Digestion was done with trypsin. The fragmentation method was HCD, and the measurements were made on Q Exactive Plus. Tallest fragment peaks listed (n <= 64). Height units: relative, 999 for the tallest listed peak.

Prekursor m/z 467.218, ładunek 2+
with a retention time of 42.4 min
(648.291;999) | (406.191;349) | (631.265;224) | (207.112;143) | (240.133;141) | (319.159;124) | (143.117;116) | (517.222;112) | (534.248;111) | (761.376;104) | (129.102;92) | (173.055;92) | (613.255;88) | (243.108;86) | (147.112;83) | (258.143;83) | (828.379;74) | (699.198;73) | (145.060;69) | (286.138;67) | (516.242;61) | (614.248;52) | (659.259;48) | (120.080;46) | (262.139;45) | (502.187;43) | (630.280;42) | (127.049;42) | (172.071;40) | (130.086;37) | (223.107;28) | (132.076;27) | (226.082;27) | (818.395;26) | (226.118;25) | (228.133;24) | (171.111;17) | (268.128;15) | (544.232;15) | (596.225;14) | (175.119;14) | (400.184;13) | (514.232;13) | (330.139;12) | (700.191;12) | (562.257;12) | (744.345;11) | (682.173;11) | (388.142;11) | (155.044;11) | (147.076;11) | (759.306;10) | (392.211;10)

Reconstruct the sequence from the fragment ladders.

Precursor: m/z 467.218; charge: 2+; neutral mass: 932.421 Da.

y series read C-terminus first; origin at water plus a proton (19.018):
y1 147.112: +128.094 = K
y2 262.139: +115.027 = D
y3 319.159: +57.020 = G
y4 406.191: +87.032 = S
y5 534.248: +128.057 = Q
y6 648.291: +114.043 = N
y7 761.376: +113.085 = L/I
y8 818.395: +57.019 = G
Intact peptide (MH+) less the final y ion: 115.03 = D

Series: b; read from: N-terminus; start: a proton (1.007):
b2 173.055: +172.048 = tentatively D + G, order unknown
b3 286.138: +113.083 = L/I
b4 400.184: +114.046 = N

DGINQSGDK, calculated mass 932.420 Da, is the peptide that was matched. These steps cannot tell L from I.

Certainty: 0.99
Assignments: y1-H2O+ (129.102), y1-NH3+ (130.086), int. GI-CO (143.117), a2+ (145.060), y1+ (147.112), b2-H2O+ (155.044), int. GI (171.111), b2+ (173.055), int. IN (228.133), int. NQ (243.108), a3+ (258.143), y2+ (262.139), b3-H2O+ (268.128), b3+ (286.138), y3+ (319.159), int. NQS (330.139), int. QSGD (388.142), b4+ (400.184), y4+ (406.191), y5-H2O+ (516.242), y5-NH3+ (517.222), y5+ (534.248), y6-H2O+ (630.280), y6-NH3+ (631.265), y6+ (648.291), y7-NH3+ (744.345), y7+ (761.376), y8+ (818.395)